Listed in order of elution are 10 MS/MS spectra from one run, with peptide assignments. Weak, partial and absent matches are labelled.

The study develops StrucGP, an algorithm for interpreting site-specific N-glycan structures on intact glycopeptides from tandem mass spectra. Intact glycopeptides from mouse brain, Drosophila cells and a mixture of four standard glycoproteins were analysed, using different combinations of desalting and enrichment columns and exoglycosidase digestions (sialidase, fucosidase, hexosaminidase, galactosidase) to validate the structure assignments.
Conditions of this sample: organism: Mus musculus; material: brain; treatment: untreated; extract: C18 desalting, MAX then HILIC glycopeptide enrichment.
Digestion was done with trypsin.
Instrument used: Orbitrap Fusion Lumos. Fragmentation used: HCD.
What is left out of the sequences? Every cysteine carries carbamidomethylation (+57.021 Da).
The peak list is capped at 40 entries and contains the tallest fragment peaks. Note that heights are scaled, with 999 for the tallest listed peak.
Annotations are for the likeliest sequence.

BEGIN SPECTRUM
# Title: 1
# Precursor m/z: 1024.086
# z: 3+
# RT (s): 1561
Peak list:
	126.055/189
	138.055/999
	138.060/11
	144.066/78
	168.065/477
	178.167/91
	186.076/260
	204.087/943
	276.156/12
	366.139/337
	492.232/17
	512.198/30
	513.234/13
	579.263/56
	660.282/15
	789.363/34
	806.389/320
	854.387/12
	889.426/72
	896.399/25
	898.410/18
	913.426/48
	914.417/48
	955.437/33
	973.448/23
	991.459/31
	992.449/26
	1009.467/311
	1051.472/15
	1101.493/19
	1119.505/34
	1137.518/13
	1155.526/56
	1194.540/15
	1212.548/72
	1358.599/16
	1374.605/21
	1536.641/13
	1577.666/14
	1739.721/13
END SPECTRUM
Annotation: 138.055 [HexNAc fragment oxonium], 144.066 [HexNAc fragment oxonium], 168.065 [HexNAc-2H2O oxonium], 186.076 [HexNAc-H2O oxonium], 204.087 [HexNAc oxonium], 276.156 [y2], 366.139 [HexHexNAc oxonium], 492.232 [y4], 512.198 [HexHexNAcFuc oxonium], 513.234 [b5-H2O], 579.263 [y5], 660.282 [b6], 806.389 [Y0], 1009.467 [Y1], 1155.526 [Y1+Fuc], 1212.548 [Y2], 1358.599 [Y2+Fuc], 1374.605 [Y3], 1536.641 [Y4]
Peptide: NISSEEK with an N-glycan of about 2264 Da, composition not settled
Certainty: fairly confident, 90%

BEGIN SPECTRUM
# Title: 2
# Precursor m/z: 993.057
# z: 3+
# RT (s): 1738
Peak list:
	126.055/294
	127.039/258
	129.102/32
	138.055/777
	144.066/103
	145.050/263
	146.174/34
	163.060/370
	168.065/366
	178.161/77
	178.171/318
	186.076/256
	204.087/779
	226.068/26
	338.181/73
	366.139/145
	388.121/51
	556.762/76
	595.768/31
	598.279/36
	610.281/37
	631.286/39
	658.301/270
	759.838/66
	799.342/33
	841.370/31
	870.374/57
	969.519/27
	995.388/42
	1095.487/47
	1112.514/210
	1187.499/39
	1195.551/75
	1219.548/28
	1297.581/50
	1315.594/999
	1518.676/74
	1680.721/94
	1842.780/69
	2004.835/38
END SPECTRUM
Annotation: 138.055 [HexNAc fragment oxonium], 144.066 [HexNAc fragment oxonium], 168.065 [HexNAc-2H2O oxonium], 186.076 [HexNAc-H2O oxonium], 204.087 [HexNAc oxonium], 338.181 [y2], 366.139 [HexHexNAc oxonium], 556.762 [Y0++], 658.301 [Y1++], 759.838 [Y2++], 799.342 [y6], 870.374 [y7], 1112.514 [Y0], 1315.594 [Y1], 1518.676 [Y2], 1680.721 [Y3], 1842.780 [Y4], 2004.835 [Y5]
Peptide: KN[+1864.6342]ASNMEYR
Certainty: fairly confident, 90%

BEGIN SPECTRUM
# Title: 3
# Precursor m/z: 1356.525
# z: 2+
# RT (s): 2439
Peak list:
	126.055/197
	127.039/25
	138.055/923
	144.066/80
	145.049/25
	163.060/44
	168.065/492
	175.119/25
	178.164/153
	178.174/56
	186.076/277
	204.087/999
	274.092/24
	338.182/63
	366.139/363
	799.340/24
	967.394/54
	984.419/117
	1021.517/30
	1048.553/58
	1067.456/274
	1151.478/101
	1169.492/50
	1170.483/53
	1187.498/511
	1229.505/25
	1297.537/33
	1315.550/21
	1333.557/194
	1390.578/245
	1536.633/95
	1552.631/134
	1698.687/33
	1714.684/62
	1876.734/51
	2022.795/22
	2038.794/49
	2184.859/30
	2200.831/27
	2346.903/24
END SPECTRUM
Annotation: 138.055 [HexNAc fragment oxonium], 144.066 [HexNAc fragment oxonium], 168.065 [HexNAc-2H2O oxonium], 175.119 [y1], 186.076 [HexNAc-H2O oxonium], 204.087 [HexNAc oxonium], 338.182 [y2], 366.139 [HexHexNAc oxonium], 799.340 [y6], 984.419 [Y0], 1187.498 [Y1], 1333.557 [Y1+Fuc], 1390.578 [Y2], 1536.633 [Y2+Fuc], 1552.631 [Y3], 1714.684 [Y4], 1876.734 [Y5]
Peptide: N[+1727.6130]ASNMEYR
Certainty: fairly confident, 90%

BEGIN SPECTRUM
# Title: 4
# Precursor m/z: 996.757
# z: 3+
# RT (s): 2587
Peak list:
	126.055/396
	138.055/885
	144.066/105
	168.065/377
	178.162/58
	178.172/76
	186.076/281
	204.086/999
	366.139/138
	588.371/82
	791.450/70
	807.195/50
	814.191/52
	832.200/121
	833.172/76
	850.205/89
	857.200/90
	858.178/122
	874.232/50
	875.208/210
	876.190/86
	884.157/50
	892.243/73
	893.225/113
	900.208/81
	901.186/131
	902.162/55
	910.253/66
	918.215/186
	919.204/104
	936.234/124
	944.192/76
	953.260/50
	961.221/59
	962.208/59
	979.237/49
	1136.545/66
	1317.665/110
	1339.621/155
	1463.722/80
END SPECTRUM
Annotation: -
Peptide: not identified

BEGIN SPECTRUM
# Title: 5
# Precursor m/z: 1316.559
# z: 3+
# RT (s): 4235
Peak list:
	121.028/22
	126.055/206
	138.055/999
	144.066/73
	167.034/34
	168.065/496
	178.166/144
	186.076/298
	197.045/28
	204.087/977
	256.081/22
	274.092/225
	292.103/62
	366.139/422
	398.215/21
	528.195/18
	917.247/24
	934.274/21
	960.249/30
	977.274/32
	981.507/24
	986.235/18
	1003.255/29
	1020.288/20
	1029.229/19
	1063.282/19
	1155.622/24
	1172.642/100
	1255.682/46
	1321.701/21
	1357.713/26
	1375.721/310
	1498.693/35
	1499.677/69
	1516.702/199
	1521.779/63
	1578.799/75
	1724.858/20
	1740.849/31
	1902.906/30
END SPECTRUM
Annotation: -
Peptide: unknown

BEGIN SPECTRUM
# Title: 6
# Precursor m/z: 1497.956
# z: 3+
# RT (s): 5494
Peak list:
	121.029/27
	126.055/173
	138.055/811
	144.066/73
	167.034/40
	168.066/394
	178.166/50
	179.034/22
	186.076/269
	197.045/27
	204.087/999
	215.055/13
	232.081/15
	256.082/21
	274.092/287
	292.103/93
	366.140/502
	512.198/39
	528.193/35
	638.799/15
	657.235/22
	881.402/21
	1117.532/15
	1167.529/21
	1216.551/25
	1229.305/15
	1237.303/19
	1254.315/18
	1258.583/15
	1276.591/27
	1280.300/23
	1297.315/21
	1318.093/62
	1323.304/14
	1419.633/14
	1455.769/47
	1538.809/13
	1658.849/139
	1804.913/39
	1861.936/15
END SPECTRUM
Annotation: -
Peptide: unidentified

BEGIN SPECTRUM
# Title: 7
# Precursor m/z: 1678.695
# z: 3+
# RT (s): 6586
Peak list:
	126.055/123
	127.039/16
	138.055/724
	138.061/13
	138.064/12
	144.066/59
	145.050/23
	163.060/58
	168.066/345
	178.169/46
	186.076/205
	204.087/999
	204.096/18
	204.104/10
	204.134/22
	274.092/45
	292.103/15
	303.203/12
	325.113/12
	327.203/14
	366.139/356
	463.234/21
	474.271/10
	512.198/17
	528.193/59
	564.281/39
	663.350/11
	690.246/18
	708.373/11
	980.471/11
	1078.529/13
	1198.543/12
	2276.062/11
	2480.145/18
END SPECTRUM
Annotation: -
Peptide: unidentified

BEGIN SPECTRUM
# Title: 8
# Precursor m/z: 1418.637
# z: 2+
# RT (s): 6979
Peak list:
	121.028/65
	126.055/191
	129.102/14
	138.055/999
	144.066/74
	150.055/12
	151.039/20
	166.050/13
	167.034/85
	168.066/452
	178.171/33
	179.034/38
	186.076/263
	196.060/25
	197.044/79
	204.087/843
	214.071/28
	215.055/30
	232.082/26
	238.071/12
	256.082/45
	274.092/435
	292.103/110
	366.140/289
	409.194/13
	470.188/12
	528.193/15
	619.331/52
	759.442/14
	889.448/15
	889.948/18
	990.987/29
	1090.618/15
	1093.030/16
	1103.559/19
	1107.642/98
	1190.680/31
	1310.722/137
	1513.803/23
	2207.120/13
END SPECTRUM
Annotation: -
Peptide: not identified

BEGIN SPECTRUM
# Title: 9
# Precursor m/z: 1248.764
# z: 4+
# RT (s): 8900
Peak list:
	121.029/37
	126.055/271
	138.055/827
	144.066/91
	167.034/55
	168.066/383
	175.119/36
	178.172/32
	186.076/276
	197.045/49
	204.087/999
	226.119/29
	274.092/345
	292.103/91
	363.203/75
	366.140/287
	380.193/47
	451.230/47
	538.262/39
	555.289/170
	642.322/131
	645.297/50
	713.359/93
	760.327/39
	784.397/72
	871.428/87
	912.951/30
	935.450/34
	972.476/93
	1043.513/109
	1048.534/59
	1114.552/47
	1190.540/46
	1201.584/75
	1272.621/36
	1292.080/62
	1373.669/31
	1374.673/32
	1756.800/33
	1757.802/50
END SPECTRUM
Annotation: -
Peptide: not identified

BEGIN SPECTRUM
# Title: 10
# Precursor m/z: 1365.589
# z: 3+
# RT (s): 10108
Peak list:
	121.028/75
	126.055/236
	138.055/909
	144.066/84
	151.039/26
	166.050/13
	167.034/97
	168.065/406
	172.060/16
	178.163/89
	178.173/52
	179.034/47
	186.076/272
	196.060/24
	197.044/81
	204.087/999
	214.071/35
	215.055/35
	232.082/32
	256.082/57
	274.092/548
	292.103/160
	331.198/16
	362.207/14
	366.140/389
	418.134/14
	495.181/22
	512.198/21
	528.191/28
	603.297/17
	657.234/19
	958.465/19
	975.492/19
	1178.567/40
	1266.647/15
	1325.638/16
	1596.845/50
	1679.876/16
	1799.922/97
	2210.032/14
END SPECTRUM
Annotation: 138.055 [HexNAc fragment oxonium], 144.066 [HexNAc fragment oxonium], 168.065 [HexNAc-2H2O oxonium], 186.076 [HexNAc-H2O oxonium], 204.087 [HexNAc oxonium], 274.092 [NeuAc-H2O oxonium], 292.103 [NeuAc oxonium], 331.198 [y3], 362.207 [b3], 366.140 [HexHexNAc oxonium], 512.198 [HexHexNAcFuc oxonium], 528.191 [Hex2HexNAc oxonium], 657.234 [HexHexNAcNeuAc oxonium], 958.465 [y9-NH3], 975.492 [y9], 1266.647 [b11], 1596.845 [Y0], 1799.922 [Y1]
Peptide: TLFLFPNQTGFPSK plus an N-glycan near 2497 Da; its composition is open, taking the precursor as the M+1 isotope peak
Certainty: fairly confident, 90%